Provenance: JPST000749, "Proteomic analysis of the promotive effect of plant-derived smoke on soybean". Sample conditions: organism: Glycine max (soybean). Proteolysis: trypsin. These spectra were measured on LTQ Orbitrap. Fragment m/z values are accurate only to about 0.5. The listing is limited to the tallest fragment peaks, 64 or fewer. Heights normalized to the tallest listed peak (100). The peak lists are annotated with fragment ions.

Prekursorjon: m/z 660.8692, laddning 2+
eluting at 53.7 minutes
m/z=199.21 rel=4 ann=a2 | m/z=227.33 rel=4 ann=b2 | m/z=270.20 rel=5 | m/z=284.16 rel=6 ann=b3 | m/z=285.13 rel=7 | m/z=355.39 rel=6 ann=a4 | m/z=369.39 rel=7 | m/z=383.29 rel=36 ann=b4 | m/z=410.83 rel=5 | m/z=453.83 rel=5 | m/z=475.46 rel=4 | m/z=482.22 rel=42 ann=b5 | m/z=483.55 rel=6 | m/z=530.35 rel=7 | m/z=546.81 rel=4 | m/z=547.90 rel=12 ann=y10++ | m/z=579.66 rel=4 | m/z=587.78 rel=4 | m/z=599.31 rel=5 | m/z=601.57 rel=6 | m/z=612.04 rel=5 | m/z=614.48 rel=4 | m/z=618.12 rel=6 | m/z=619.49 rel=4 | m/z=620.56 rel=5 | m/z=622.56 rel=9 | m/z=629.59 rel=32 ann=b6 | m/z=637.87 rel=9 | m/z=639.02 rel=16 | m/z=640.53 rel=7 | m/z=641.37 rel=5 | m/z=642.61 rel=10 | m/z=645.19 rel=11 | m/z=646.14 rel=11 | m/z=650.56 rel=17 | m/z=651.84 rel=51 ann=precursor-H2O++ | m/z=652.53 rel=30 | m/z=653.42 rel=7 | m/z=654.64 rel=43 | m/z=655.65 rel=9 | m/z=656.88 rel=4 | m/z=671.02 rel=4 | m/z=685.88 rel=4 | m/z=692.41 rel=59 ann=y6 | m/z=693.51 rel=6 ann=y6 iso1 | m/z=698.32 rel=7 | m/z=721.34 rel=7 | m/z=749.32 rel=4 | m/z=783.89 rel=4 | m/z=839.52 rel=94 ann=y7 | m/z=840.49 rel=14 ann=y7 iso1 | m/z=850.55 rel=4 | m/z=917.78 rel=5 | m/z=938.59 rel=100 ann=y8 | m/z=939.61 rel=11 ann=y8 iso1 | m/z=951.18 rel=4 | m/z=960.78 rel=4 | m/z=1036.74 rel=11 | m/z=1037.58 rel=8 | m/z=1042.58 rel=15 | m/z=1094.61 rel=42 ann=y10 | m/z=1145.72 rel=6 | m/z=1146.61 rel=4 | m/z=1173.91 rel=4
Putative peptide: LIGVVFPSFGER
Assignment confidence: very high
PTMs: none
Chemical formula: C63H97N15O16
Calculated mass: 1319.7238 Da
Error: +0.1 ppm
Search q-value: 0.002
Residues whose order the peaks leave open: P7-R12